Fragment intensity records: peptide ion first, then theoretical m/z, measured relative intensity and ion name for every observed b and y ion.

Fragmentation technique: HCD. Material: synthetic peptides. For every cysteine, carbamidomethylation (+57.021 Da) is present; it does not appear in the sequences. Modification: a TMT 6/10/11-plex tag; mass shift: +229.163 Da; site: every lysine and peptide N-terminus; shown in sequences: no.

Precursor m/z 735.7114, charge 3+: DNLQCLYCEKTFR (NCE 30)
175.119[100.0] y1,
322.187[16.0] y2,
345.197[91.0] b1,
390.750[67.0] y4^2,
423.235[11.0] y3,
455.271[12.0] y5^2,
459.240[49.0] b2,
535.287[16.0] y6^2,
572.324[48.0] b3,
616.818[16.0] y7^2,
673.360[18.0] y8^2,
700.383[86.0] b4,
753.376[21.0] y9^2,
780.493[15.0] y4,
817.405[19.0] y10^2,
860.413[41.0] b5,
873.947[18.0] y11^2,
891.950[23.0] b10^2,
909.536[7.0] y5,
930.969[40.0] y12^2,
942.473[12.0] b11^2,
973.497[23.0] b6,
1016.008[43.0] b12^2,
1069.566[18.0] y6,
1136.561[10.0] b7,
1232.630[16.0] y7,
1425.634[6.0] b9,
1505.744[9.0] y9

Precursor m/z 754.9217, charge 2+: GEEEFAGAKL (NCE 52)
287.192[73.0] b1,
416.234[100.0] b2,
489.360[13.0] y2,
545.277[97.0] b3,
560.397[4.0] y3,
617.418[13.0] y4,
674.319[95.0] b4,
688.456[6.0] y5,
821.388[30.0] b5,
892.425[13.0] b6,
949.446[10.0] b7

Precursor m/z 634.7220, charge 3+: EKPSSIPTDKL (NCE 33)
358.739[16.0] b2^2,
359.213[4.0] b1,
401.747[30.0] y5^2,
407.265[1.0] b3^2,
450.781[6.0] b4^2,
458.289[2.0] y6^2,
489.360[24.0] y2,
494.297[41.0] b5^2,
550.839[100.0] b6^2,
599.366[2.0] b7^2,
604.387[7.0] y3,
649.890[3.0] b8^2,
705.434[7.0] y4,
707.403[27.0] b9^2,
716.471[2.0] b2,
772.477[7.0] y10^2,
802.487[54.0] y5,
915.571[2.0] y6,
987.588[3.0] b5,
1002.603[1.0] y7,
1100.672[8.0] b6,
1186.688[3.0] y9

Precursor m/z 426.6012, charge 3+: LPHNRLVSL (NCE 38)
110.071[29.0] H immonium,
132.102[26.0] y1,
219.134[14.0] y2,
289.187[11.0] b3^2,
343.254[100.0] b1,
346.208[8.0] b4^2,
419.748[1.0] y7^2,
424.259[83.0] b5^2,
440.307[15.0] b2,
480.801[27.0] b6^2,
530.335[11.0] b7^2,
573.851[3.0] b8^2,
577.366[7.0] b3,
587.388[4.0] y5,
691.409[3.0] b4,
701.430[19.0] y6,
838.489[4.0] y7,
935.542[1.0] y8

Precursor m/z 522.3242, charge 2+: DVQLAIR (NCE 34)
175.119[100.0] y1,
288.203[5.0] y2,
345.197[33.0] b1,
359.240[6.0] y3,
444.266[12.0] b2,
472.324[7.0] y4,
572.324[47.0] b3,
600.383[8.0] y5,
685.408[34.0] b4,
699.451[31.0] y6,
756.445[62.0] b5,
869.529[18.0] b6

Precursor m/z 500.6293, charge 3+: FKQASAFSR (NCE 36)
175.119[69.0] y1,
262.151[4.0] y2,
367.752[23.0] b2^2,
377.239[15.0] b1,
409.219[5.0] y3,
431.781[28.0] b3^2,
467.300[23.0] b4^2,
480.257[7.0] y4,
510.816[51.0] b5^2,
546.334[100.0] b6^2,
562.325[33.0] y8^2,
567.289[19.0] y5,
619.869[56.0] b7^2,
638.326[19.0] y6,
663.385[59.0] b8^2,
766.384[15.0] y7

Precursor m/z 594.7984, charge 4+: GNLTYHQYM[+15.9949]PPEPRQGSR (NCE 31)
175.119[13.3] y1,
350.696[100.0] y6^2,
458.248[26.7] b6^2,
512.270[33.3] y9^2,
514.319[13.3] b3,
522.277[33.3] b7^2,
533.588[33.3] y13^3,
585.788[13.3] y10^2,
603.809[13.3] b8^2,
615.366[26.7] b4,
667.320[46.7] y11^2,
677.327[20.0] b9^2,
731.349[46.7] y12^2,
778.430[53.3] b5,
799.878[20.0] y13^2,
838.901[13.3] b12^2,
915.489[6.7] b6

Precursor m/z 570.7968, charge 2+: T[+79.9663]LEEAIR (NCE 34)
175.119[100.0] y1,
288.203[8.0] y2,
359.240[53.0] y3,
411.184[30.0] b1,
488.283[49.0] y4,
524.268[4.0] b2,
617.325[26.0] y5,
653.311[17.0] b3,
730.409[47.0] y6,
782.353[27.0] b4,
853.391[30.0] b5,
966.475[10.0] b6

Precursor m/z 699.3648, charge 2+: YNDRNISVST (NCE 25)
207.098[33.3] y2,
503.269[16.7] b6^2,
546.785[33.3] b7^2,
596.320[100.0] b8^2,
622.303[83.3] b3,
639.836[100.0] b9^2,
776.426[66.7] y7